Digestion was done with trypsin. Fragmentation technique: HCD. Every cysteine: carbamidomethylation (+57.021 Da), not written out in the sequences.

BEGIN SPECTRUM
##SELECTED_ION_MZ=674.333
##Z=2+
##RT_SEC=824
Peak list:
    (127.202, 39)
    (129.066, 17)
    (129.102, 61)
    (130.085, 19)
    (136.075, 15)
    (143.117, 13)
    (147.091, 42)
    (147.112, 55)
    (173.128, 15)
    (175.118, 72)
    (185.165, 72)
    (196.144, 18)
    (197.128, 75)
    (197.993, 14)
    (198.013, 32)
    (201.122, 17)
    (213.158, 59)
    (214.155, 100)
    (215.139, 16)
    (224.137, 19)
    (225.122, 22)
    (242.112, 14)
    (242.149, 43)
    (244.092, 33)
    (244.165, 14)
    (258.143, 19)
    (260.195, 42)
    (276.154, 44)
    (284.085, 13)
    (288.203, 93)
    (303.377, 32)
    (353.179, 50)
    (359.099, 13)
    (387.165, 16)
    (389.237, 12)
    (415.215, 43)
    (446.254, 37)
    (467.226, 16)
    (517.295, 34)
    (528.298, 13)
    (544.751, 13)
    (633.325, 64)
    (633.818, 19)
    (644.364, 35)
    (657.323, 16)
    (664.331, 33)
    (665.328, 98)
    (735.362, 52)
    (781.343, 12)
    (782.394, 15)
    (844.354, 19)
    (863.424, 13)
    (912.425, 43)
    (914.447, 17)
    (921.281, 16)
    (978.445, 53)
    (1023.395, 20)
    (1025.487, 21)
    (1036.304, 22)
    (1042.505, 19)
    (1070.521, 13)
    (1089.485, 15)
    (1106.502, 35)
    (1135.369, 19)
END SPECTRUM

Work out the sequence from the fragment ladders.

The neutral mass is 1346.651 Da for the 2+ precursor at m/z 674.333.

From the C-terminus, the y series, with water plus one proton (19.018) as its origin:
y1 147.112: +128.094 = K
y2 276.154: +129.042 = E
y3 389.237: +113.083 = L/I
y4 446.254: +57.017 = G
y5 517.295: +71.041 = A
y6 664.331: +147.036 = M(+15.99)
y7 735.362: +71.031 = A
y8 863.424: +128.062 = Q
y9 978.445: +115.021 = D
y10 1106.502: +128.057 = Q
MH+ minus the last y ion: 241.16 = a gap that could be L/I + Q

Together the steps give {241.16}QDQAM(+15.99)AGLEK, with each open stretch written as its mass. L stands for leucine or isoleucine, which have the same mass.

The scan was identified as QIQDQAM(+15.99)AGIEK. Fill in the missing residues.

241.16 Da is QI, whose residues add up to 241.143.
Peptide mass: 1346.650 Da (calculated).

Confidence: confident, 99%
What each peak is: {"y1-H2O": 129.102, "y1-NH3": 130.085, "y1": 147.112, "a2": 214.155, "b2-H2O": 224.137, "b2-NH3": 225.122, "b2": 242.149, "y2-H2O": 258.143, "y2": 276.154, "b3-NH3": 353.179, "y3": 389.237, "y4": 446.254, "b4-H2O": 467.226, "y5": 517.295, "y10-H2O^2": 544.751, "y6": 664.331, "parent-H2O^2": 665.328, "y7": 735.362, "y8": 863.424, "y9-CH4SO": 914.447, "y9": 978.445, "y10-CH4SO": 1042.505, "y10-NH3": 1089.485, "y10": 1106.502}